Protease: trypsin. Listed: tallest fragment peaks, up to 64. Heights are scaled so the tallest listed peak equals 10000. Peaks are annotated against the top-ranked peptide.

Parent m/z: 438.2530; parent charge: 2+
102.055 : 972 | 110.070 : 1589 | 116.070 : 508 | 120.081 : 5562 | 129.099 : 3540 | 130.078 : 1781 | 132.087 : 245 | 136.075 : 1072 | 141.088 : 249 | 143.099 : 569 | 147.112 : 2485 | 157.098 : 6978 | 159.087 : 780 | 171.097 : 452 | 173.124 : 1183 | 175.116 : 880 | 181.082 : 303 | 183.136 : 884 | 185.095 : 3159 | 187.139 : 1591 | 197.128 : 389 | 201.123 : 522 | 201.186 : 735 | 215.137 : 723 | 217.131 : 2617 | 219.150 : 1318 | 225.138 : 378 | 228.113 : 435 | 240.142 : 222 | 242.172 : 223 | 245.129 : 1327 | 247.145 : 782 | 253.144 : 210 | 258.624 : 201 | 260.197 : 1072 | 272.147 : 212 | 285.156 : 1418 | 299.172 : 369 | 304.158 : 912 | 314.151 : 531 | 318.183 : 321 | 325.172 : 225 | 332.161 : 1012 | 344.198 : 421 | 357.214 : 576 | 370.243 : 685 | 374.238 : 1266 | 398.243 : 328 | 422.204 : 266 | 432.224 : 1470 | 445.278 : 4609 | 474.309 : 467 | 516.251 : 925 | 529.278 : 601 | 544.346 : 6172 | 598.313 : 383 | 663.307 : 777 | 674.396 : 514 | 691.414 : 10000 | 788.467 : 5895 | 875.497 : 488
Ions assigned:
691.414  y6
157.098  a2
544.346  y5
788.467  y7
120.081  imm(F)
445.278  y4
147.112  y1
432.224  internal-FVAN
285.156  internal-VAN
245.129  internal-PF
219.150  internal-FV-CO
374.238  y3
260.197  y2
332.161  b3
247.145  internal-FV
529.278  internal-PFVAN
357.214  y3-NH3
314.151  b3-H2O
875.497  precursor
344.198  internal-PFV
299.172  internal-ANI
398.243  internal-VANI
318.183  internal-FVA
What it could be:
#1 SPFVANIK - 99%
PTMs: none
Monoisotopic mass: 874.4913 Da
Mass error: +0.2 ppm
Intensity explained: 63%
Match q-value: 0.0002
Residues whose order the peaks leave open: none